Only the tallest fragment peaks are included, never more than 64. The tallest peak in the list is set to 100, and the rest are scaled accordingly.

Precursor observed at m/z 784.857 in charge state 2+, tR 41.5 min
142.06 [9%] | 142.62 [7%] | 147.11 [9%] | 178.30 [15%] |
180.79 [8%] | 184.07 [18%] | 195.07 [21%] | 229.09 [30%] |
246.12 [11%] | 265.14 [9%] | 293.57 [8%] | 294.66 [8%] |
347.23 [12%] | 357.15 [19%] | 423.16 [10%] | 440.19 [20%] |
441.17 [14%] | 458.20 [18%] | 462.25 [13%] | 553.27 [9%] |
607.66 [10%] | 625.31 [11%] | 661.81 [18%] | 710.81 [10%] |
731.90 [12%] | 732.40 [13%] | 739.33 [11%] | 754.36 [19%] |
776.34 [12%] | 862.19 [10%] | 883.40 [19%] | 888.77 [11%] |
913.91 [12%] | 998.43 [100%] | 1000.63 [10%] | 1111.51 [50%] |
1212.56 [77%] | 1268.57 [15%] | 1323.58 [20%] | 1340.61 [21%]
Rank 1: (+57.02)-GNQTIDEEYDSIK
ID confidence: 0.70
Peaks accounted for:
142.06 [9%] (unknown) | 142.62 [7%] (unknown) | 147.11 [9%] (y1) | 178.30 [15%] (unknown) |
180.79 [8%] (unknown) | 184.07 [18%] (unknown) | 195.07 [21%] (unknown) | 229.09 [30%] (b2) |
246.12 [11%] (unknown) | 265.14 [9%] (unknown) | 293.57 [8%] (unknown) | 294.66 [8%] (unknown) |
347.23 [12%] (y3) | 357.15 [19%] (b3) | 423.16 [10%] (unknown) | 440.19 [20%] (b4-H2O) |
441.17 [14%] (b4-NH3) | 458.20 [18%] (b4) | 462.25 [13%] (y4) | 553.27 [9%] (b5-H2O) |
607.66 [10%] (unknown) | 625.31 [11%] (y5) | 661.81 [18%] (y11-H2O++) | 710.81 [10%] (unknown) |
731.90 [12%] (unknown) | 732.40 [13%] (unknown) | 739.33 [11%] (unknown) | 754.36 [19%] (y6) |
776.34 [12%] (prec-NH3++) | 862.19 [10%] (unknown) | 883.40 [19%] (y7) | 888.77 [11%] (unknown) |
913.91 [12%] (unknown) | 998.43 [100%] (y8) | 1000.63 [10%] (unknown) | 1111.51 [50%] (y9) |
1212.56 [77%] (y10) | 1268.57 [15%] (unknown) | 1323.58 [20%] (y11-NH3) | 1340.61 [21%] (y11)

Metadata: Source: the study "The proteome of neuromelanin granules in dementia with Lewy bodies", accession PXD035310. The sample was prepared from Homo sapiens. The digest was prepared with trypsin. The instrument was Orbitrap Fusion Lumos, and the fragmentation method was HCD.